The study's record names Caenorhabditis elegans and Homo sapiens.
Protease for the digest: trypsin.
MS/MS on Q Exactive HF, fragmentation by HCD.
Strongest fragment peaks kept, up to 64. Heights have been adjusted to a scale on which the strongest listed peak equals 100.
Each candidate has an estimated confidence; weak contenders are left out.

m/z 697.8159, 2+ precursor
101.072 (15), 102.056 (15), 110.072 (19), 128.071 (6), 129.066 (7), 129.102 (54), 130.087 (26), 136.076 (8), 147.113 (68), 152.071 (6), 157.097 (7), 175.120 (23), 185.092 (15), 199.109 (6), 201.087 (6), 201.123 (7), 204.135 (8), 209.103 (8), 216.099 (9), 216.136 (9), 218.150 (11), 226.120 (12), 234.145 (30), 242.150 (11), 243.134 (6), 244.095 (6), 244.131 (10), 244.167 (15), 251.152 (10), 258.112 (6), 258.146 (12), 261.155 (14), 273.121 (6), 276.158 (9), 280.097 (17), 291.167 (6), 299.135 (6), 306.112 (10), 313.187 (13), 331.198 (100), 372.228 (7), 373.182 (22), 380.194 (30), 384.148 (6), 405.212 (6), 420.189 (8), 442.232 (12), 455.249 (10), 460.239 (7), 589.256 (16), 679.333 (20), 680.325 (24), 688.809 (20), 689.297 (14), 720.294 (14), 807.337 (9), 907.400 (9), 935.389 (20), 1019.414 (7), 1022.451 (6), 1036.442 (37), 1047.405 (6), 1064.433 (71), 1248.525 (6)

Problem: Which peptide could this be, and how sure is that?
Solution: RTDSEMSQEPSK
Estimated confidence: 99%

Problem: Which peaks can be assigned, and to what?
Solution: 147.113: y1 | 234.145: y2 | 331.198: y3 | 460.239: y4 | 1022.451: y9 | 373.182: b3 | 589.256: b5 | 720.294: b6 | 807.337: b7 | 935.389: b8 | 1064.433: b9 | 1248.525: b11 | 129.102: y1-18 | 130.087: y1-17 | 216.136: y2-18 | 313.187: y3-18 | 442.232: y4-18 | 1047.405: b9-17 | 907.400: a8 | 1036.442: a9 | 688.809: precursor-18^2 | 689.297: precursor-17^2 | 157.097: int PS-28 | 185.092: int PS | 216.099: int SQ | 101.072: imm. Q | 102.056: imm. E